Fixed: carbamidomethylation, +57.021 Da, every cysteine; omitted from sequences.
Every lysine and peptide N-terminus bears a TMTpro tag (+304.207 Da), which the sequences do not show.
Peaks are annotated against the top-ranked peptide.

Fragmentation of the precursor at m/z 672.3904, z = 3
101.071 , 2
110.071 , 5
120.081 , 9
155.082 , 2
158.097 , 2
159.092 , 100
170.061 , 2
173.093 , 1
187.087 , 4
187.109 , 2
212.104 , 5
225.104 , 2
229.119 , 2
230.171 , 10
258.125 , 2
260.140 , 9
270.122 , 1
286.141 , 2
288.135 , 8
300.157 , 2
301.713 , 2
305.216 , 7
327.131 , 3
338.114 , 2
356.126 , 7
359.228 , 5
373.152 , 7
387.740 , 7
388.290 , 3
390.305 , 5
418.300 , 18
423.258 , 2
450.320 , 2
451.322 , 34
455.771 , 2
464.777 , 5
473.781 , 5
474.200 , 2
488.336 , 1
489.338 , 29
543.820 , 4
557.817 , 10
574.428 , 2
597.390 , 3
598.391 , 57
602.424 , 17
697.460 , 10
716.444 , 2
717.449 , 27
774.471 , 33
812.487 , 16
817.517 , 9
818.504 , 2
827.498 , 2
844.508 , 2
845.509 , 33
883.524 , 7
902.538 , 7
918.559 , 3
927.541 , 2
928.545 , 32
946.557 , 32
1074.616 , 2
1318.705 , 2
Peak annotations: y1 = 451.322 | y2 = 598.391 | y3 = 697.460 | y4 = 812.487 | y5 = 883.524 | b1 = 418.300 | b2 = 489.338 | b3 = 602.424 | b4 = 717.449 | b5 = 774.471 | b6 = 845.509 | b7 = 946.557 | b10 = 1318.705 | b6-H2O = 827.498 | b7-H2O = 928.545 | a1 = 390.305 | a3 = 574.428 | a6 = 817.517 | a7 = 918.559 | int AT-H2O = 155.082 | int AT = 173.093 | int LD = 229.119 | int WA = 258.125 | int TW-CO = 260.140 | int LDG = 286.141 | int TW = 288.135 | int ALD = 300.157 | int WAD = 373.152 | int TWAD = 474.200 | imm F = 120.081 | imm W = 159.092 | tag ion = 305.216
ID: LALDGATWADVFK, probability 0.99
Formula: C82[13C]14H149N17[15N]4O25
Theoretical neutral mass: 2014.1385 Da
Intensity explained: 82%
Protein: Putative phospholipase B-like 2 (Plbd2, Q3TCN2)
Position in protein: 360-372
Protein's organism: Mus musculus
Order not fixed by the main ion series: none

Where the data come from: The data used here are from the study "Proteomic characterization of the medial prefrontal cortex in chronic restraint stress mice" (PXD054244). Species of origin: Mus musculus. Recorded for this sample: material: medial prefrontal cortex. The peptides come from proteins digested with trypsin. Data were collected on Orbitrap Fusion Lumos.